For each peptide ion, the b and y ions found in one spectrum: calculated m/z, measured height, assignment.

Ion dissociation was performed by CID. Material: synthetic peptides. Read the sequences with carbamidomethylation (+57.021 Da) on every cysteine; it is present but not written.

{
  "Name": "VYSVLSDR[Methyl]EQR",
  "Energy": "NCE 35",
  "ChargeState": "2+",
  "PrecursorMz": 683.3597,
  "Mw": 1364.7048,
  "msms": {"263.1390": [6, "b2"],"303.1775": [63, "y2"],"350.1711": [10, "b3"],"359.1855": [3, "y5++"],"402.7016": [6, "y6++"],"432.2201": [8, "y3"],"449.2395": [6, "b4"],"459.2436": [3, "y7++"],"467.7533": [2, "b8++"],"508.7778": [9, "y8++"],"532.2745": [2, "b9++"],"552.2938": [12, "y9++"],"562.3235": [24, "b5"],"596.3038": [3, "b10++"],"602.3369": [71, "y4"],"633.8255": [7, "y10++"],"649.3555": [6, "b6"],"717.3638": [1, "y5"],"764.3825": [13, "b7"],"804.3959": [2, "y6"],"917.4799": [3, "y7"],"934.4993": [6, "b8"],"1016.5483": [1, "y8"],"1063.5419": [100, "b9"],"1103.5803": [1, "y9"],"1191.6005": [21, "b10"]}
}

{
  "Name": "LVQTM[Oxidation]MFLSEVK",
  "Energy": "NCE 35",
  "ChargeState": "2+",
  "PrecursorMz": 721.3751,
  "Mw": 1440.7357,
  "msms": {"213.1598": [4, "b2"],"246.1812": [7, "y2"],"341.2183": [10, "b3"],"361.7078": [2, "y6++"],"375.2238": [8, "y3"],"427.2280": [5, "y7++"],"442.2660": [5, "b4"],"462.2558": [44, "y4"],"500.7457": [4, "y8++"],"551.2696": [3, "y9++"],"575.3399": [21, "y5"],"589.3014": [8, "b5"],"615.2989": [100, "y10++"],"664.8331": [15, "y11++"],"853.4488": [19, "y7"],"867.4103": [7, "b7"],"980.4944": [29, "b8"],"1000.4842": [17, "y8"],"1067.5264": [10, "b9"],"1101.5319": [39, "y9"],"1196.5690": [10, "b10"],"1229.5905": [21, "y10"],"1295.6375": [24, "b11"]}
}

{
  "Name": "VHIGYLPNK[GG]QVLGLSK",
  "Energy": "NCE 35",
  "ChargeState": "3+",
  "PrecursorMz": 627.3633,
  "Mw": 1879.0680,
  "msms": {"202.6288": [1, "y4++"],"234.1448": [5, "y2"],"237.1346": [21, "b2"],"259.1708": [2, "y5++"],"285.6554": [2, "b5++"],"308.7050": [1, "y6++"],"342.1974": [3, "b6++"],"347.2289": [2, "y3"],"350.2187": [15, "b3"],"372.7343": [2, "y7++"],"390.7238": [3, "b7++"],"404.2504": [26, "y4"],"407.2401": [2, "b4"],"447.7452": [6, "b8++"],"493.8033": [14, "y8++"],"517.3344": [16, "y5"],"550.8248": [5, "y9++"],"568.8142": [20, "b9++"],"570.3035": [22, "b5"],"599.3511": [100, "y10++"],"616.4028": [37, "y6"],"632.8435": [9, "b10++"],"655.8932": [15, "y11++"],"682.3777": [14, "b11++"],"683.3875": [33, "b6"],"737.4248": [7, "y12++"],"738.9197": [56, "b12++"],"744.4614": [24, "y7"],"765.9355": [23, "y13++"],"780.4403": [9, "b7"],"822.4776": [59, "y14++"],"867.4885": [30, "b15++"],"891.0071": [8, "y15++"],"894.4832": [5, "b8"],"986.5993": [3, "y8"],"1100.6422": [2, "y9"],"1136.6211": [1, "b9"],"1197.6949": [6, "y10"],"1264.6797": [3, "b10"]}
}

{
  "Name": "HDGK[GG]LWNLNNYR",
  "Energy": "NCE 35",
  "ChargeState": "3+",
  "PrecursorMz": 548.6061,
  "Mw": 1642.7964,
  "msms": {"175.1190": [4, "y1"],"253.0931": [13, "b2"],"276.6299": [2, "b4++"],"283.6377": [2, "y4++"],"310.1146": [3, "b3"],"333.1719": [12, "b5++"],"338.1823": [11, "y2"],"340.1797": [5, "y5++"],"397.2012": [8, "y6++"],"426.2116": [36, "b6++"],"452.2252": [29, "y3"],"483.2330": [27, "b7++"],"490.2408": [20, "y7++"],"539.7751": [40, "b8++"],"552.2525": [5, "b4"],"566.2681": [100, "y4"],"596.7965": [6, "b9++"],"653.8180": [3, "b10++"],"665.3365": [30, "b5"],"667.8518": [5, "y9++"],"679.3522": [74, "y5"],"696.3625": [19, "y10++"],"735.3497": [4, "b11++"],"753.8760": [11, "y11++"],"793.3951": [57, "y6"],"851.4158": [10, "b6"],"965.4588": [3, "b7"],"979.4744": [10, "y7"],"1092.5585": [2, "y8"]}
}

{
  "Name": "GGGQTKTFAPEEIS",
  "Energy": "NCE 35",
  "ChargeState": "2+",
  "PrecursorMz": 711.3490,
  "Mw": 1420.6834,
  "msms": {"300.1302": [1, "b4"],"348.1765": [1, "y3"],"401.1779": [2, "b5"],"511.2637": [2, "y9++"],"529.2729": [9, "b6"],"537.7643": [3, "b11++"],"561.7875": [1, "y10++"],"574.2719": [61, "y5"],"602.2856": [64, "b12++"],"630.3206": [4, "b7"],"645.3090": [39, "y6"],"654.3275": [11, "y12++"],"658.8277": [91, "b13++"],"682.8383": [5, "y13++"],"777.3890": [18, "b8"],"792.3774": [3, "y7"],"848.4261": [100, "b9"],"893.4251": [4, "y8"],"945.4789": [2, "b10"],"1021.5201": [2, "y9"],"1074.5215": [5, "b11"],"1122.5677": [2, "y10"],"1203.5641": [12, "b12"]}
}

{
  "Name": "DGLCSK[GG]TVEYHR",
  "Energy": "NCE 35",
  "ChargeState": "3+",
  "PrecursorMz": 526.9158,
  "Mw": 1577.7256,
  "msms": {"173.0557": [3, "b2"],"175.1190": [3, "y1"],"238.1242": [4, "y3++"],"286.1397": [10, "b3"],"302.6455": [5, "y4++"],"312.1779": [7, "y2"],"352.1797": [9, "y5++"],"388.1738": [1, "b6++"],"402.7036": [8, "y6++"],"438.6976": [3, "b7++"],"446.1704": [5, "b4"],"475.2412": [26, "y3"],"552.7531": [2, "b9++"],"567.2885": [40, "y8++"],"604.2838": [41, "y4"],"647.3038": [100, "y9++"],"703.3522": [21, "y5"],"703.8459": [17, "y10++"],"732.3566": [7, "y11++"],"775.3403": [3, "b6"],"804.3999": [7, "y6"],"876.3880": [3, "b7"],"975.4564": [1, "b8"]}
}